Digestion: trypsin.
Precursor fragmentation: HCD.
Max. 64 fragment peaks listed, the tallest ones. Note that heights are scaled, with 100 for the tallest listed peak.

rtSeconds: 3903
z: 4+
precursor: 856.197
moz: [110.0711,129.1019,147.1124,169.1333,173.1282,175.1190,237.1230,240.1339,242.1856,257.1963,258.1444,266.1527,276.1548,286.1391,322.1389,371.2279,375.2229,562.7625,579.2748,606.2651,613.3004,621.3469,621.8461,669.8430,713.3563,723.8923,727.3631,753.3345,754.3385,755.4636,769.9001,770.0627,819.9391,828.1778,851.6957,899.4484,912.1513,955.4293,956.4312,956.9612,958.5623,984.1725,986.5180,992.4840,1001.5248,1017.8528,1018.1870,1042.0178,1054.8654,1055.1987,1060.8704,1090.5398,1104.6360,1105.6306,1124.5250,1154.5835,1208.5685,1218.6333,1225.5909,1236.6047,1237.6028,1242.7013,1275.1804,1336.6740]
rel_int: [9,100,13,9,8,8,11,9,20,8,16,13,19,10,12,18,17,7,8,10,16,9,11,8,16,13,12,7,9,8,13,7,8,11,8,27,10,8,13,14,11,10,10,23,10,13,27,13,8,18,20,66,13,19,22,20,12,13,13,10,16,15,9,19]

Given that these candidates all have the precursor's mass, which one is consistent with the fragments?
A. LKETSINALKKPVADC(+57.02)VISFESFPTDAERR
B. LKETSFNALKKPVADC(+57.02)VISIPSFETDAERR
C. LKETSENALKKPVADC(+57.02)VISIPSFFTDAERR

Choose C, LKETSENALKKPVADC(+57.02)VISIPSFFTDAERR. Matched b and y fragment ions: 7 for A, 7 for B and 25 for C.

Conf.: 0.99
Interpreted peaks:
175.1190 y1
266.1527 y4 2+
1225.5909 y10
613.3004 y10 2+
669.8430 y11 2+
713.3563 y12 2+
769.9001 y13 2+
899.4484 y15 2+
956.9612 y16 2+
992.4840 y17 2+
1042.0178 y18 2+
1090.5398 y19 2+
727.3631 y19 3+
1154.5835 y20 2+
770.0627 y20 3+
1218.6333 y21 2+
1275.1804 y22 2+
912.1513 y24 3+
984.1725 y26 3+
1017.8528 y27 3+
1060.8704 y28 3+
242.1856 b2
371.2279 b3
986.5180 b9
1242.7013 b11
1208.5685 y10-NH3
851.6957 parent-H2O 4+
240.1339 int KE-H2O
257.1963 int KK
258.1444 int KE
286.1391 int VAD
1018.1870 y27 3+ isotope